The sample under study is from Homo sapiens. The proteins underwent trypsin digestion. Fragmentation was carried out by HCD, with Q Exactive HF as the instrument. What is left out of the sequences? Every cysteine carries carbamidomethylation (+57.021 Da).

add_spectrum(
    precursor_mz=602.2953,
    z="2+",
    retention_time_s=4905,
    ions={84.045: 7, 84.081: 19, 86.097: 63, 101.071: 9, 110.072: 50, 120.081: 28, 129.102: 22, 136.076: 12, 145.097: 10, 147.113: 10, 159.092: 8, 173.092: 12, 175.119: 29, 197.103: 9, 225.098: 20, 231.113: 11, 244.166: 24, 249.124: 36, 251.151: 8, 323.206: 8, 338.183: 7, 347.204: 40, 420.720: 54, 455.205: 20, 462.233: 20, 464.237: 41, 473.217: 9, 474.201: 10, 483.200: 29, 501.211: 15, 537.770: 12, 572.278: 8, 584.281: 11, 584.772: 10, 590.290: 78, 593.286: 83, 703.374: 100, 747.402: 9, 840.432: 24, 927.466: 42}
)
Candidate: EFSHLQDATR
Chance of being right: 99%
Mods: none
Matched intensity: 83%
Backbone bonds with an ion: 8 of 9
Protein's organism: Homo sapiens
Matched peaks:
- 84.045: Imm-E-18
- 86.097: Imm-L/I
- 101.071: Imm-Q
- 110.072: Imm-H
- 120.081: Imm-F
- 145.097: AT-28 internal
- 173.092: AT internal
- 175.119: y1
- 197.103: SH-28 internal
- 225.098: SH internal
- 249.124: a2
- 251.151: HL internal
- 338.183: SHL internal
- 347.204: y3
- 420.720: y7^2
- 462.233: y4
- 464.237: y8^2
- 473.217: a4
- 483.200: b4-18
- 501.211: b4
- 537.770: y9^2
- 572.278: y5-18
- 590.290: y5
- 593.286: precursor-18^2
- 703.374: y6
- 840.432: y7
- 927.466: y8